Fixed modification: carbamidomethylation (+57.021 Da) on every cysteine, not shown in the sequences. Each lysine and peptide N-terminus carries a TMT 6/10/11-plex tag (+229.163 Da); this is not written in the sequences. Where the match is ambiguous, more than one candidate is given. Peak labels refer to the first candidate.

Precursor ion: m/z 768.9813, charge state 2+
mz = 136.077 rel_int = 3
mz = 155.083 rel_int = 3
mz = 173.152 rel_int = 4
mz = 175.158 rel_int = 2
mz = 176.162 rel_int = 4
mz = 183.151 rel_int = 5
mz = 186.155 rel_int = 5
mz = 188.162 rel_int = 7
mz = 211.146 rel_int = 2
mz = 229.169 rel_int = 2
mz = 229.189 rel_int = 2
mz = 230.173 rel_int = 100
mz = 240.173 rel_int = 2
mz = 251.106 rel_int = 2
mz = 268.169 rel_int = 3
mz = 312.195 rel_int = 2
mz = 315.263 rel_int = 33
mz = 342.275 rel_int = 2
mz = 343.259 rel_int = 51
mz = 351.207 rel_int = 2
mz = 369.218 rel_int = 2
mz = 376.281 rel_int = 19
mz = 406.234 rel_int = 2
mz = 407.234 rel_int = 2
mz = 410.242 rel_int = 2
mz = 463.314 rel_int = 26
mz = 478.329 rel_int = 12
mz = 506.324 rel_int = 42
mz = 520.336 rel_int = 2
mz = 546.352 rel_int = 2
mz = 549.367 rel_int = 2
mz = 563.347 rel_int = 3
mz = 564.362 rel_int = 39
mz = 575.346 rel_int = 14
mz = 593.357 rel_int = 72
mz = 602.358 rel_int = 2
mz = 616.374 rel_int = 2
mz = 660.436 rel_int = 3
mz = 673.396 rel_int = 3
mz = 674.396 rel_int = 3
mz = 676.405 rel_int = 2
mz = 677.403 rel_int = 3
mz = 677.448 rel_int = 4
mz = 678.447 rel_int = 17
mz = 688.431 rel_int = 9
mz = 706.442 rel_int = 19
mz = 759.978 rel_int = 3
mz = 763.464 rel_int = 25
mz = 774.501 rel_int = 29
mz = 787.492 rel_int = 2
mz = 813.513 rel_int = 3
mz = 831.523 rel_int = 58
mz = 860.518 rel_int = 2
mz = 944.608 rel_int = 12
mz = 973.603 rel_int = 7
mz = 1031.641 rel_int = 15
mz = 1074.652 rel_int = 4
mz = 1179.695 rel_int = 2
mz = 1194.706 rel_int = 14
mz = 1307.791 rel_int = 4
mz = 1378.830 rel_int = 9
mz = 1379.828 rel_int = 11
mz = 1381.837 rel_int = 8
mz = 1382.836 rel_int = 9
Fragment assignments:
376.281  y_1
463.314  y_2
564.362  y_3
677.448  y_4
774.501  y_5
831.523  y_6
944.608  y_7
1031.641  y_8
1194.706  y_9
343.259  b_1
506.324  b_2
593.357  b_3
706.442  b_4
763.464  b_5
860.518  b_6
973.603  b_7
1074.652  b_8
546.352  y_3-H2O
813.513  y_6-H2O
575.346  b_3-H2O
688.431  b_4-H2O
315.263  a_1
478.329  a_2
678.447  a_4
759.978  p-H2O++
155.083  int. GP
183.151  int. PI-CO
211.146  int. PI
251.106  int. YS
268.169  int. IGP
312.195  int. PIT
369.218  int. GPIT
136.077  imm Y
230.173  tag ion
ID: LYSIGPITSK (99%)
Formula: C66[13C]8H123N13[15N]2O19 | Theoretical neutral mass: 1535.9329 Da | Precursor error: +9.9 ppm | Explained intensity: 86% | Bond coverage: 9 of 9 | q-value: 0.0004 | Protein match: uroporphyrinogen-III C-methyltransferase (Dhaf_3353, B8G2M1) | Position in protein: 464-473 | Protein's organism: Desulfitobacterium hafniense | Observed mass: 1535.948 Da | Residues the ladder does not order: none

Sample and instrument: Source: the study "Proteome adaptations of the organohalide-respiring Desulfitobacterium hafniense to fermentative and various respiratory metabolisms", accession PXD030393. The specimen is from Desulfitobacterium hafniense DCB-2. Sample details: strain: DCB-2; material: cells; extract: OFF-Gel peptide fraction; fraction: 12. Digestion: trypsin. Spectra were recorded on Orbitrap Fusion Lumos using HCD fragmentation.